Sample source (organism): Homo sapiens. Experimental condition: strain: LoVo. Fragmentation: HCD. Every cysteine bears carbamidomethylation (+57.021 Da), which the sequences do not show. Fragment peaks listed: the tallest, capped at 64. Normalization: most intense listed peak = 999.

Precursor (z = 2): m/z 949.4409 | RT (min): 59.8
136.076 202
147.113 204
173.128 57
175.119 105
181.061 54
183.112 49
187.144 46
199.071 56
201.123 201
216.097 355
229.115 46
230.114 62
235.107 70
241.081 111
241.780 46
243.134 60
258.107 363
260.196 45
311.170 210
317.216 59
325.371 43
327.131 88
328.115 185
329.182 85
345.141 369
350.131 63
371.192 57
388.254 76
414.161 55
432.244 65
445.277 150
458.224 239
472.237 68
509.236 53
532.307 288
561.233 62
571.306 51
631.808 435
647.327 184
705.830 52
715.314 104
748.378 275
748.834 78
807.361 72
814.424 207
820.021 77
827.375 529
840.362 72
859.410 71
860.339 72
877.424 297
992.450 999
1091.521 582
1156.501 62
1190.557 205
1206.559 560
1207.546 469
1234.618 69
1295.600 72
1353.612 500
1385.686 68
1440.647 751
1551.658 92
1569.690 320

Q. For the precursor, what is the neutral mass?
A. Multiplying (m/z − 1.00728) by 2 gives a neutral mass of 1896.867 Da.

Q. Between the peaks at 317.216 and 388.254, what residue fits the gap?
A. It works out to 71.038, which fits alanine (A) (residue mass 71.037).

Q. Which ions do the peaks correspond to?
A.
| m/z | ion |
|---|---|
| 147.113 | y1 +K |
| 260.196 | y2 +L |
| 317.216 | y3 +G |
| 388.254 | y4 +A |
| 445.277 | y5 +G |
| 532.307 | y6 +S |
| 647.327 | y7 +D |
| 748.378 | y8 +T |
| 877.424 | y9 +E |
| 992.450 | y10 +D |
| 1091.521 | y11 +V |
| 1206.559 | y12 +D |
| 1353.612 | y13 +F |
| 1440.647 | y14 +S |
| 1569.690 | y15 +E |
| 201.123 | b2 +IS |
| 329.182 | b3 +Q |
| 458.224 | b4 +E |
| 807.361 | b7 +SFD |
| 859.410 | y9-H2O |
| 1551.658 | y15-H2O |
| 840.362 | y16-H2O++ |
| 183.112 | b2-H2O |
| 311.170 | b3-H2O |
| 173.128 | a2 |
| 216.097 | int. SQ |
| 230.114 | int. QE-CO |
| 235.107 | int. SF |
| 258.107 | int. QE |
| 327.131 | int. SQE-H2O |
| 345.141 | int. SQE |
| 350.131 | int. SFD |

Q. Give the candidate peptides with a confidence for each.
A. ISQESFDVDETDSGAGLK (confidence 0.99)

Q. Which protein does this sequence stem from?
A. DNA fragmentation factor subunit alpha (DFFA, O00273), residues 106 to 123.

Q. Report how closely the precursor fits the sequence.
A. That is an error of +4.4 ppm, since the calculated m/z is 949.4367.

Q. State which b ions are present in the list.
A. b2, b3, b4 and b7.